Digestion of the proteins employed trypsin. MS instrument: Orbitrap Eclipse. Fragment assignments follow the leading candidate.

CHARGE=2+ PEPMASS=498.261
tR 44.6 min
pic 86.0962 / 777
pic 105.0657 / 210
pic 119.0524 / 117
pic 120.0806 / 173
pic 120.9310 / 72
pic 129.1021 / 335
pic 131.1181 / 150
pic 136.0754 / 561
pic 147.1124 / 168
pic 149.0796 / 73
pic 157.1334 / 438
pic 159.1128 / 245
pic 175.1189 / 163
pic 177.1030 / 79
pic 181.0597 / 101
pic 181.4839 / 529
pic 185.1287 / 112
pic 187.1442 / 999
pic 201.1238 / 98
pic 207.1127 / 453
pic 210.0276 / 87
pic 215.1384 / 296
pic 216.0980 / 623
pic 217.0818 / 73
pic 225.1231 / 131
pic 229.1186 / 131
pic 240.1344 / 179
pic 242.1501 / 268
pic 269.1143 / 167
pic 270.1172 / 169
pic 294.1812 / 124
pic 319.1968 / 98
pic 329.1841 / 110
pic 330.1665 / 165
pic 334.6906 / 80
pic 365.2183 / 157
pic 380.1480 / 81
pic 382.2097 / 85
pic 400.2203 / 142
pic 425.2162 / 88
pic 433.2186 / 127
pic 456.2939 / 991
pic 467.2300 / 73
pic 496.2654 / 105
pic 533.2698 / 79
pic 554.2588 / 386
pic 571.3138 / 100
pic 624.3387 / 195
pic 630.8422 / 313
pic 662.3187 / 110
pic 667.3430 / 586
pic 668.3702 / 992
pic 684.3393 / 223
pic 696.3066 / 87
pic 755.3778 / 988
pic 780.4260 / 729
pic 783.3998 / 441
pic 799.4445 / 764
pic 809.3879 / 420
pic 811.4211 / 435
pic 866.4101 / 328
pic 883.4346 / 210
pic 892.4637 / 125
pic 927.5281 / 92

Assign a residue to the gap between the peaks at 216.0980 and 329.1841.
With a residue mass of 113.0841, leucine or isoleucine (L/I) matches the gap of 113.0861.

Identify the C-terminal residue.
Arginine (R).

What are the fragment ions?
175.1189: y1
425.2162: y3
554.2588: y4
667.3430: y5
780.4260: y6
216.0980: b2
329.1841: b3
571.3138: b5
382.2097: y6-NH3^2
330.1665: internal-LES
380.1480: internal-ESY
86.0962: imm L/I
136.0754: imm Y

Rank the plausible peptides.
SQLLESYR
Reliability: 98%

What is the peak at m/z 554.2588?
The identity of the m/z 554.2588 peak is y4: the last 4 residues (ESYR), charge 1+.